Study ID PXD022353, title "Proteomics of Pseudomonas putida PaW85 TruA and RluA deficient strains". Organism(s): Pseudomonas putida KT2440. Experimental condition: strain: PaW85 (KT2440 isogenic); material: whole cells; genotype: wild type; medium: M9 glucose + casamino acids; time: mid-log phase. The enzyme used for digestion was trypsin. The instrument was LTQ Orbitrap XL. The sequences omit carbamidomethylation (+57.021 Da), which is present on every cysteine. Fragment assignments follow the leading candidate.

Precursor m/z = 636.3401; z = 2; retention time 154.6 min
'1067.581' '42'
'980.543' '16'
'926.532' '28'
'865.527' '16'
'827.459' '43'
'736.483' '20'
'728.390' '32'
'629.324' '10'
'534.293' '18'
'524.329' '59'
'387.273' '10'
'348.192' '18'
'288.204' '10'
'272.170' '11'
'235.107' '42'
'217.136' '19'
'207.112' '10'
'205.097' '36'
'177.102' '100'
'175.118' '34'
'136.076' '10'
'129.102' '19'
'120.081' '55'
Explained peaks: a2 at 177.102; y4 at 524.329; F immonium at 120.081; y9 at 1067.581; FS internal at 235.107; b2 at 205.097; y1 at 175.118; y6 at 736.483; y9(2+) at 534.293; y8 at 980.543; y7 at 865.527; y3 at 387.273; y2 at 288.204; FS-28 internal at 207.112
Peptide: GFSDEVIHVLR, 0.99
Chemical formula: C57H90N16O17
Error: -1.1 ppm
Backbone bonds with an ion: 8 of 10
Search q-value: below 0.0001
Protein match: Acyl-[acyl-carrier-protein]--UDP-N-acetylglucosamine O-acyltransferase (lpxA, Q88MG8)
Position in protein: 202-212
Species: Pseudomonas putida
Order not fixed by the main ion series: G1-F2, V6-I7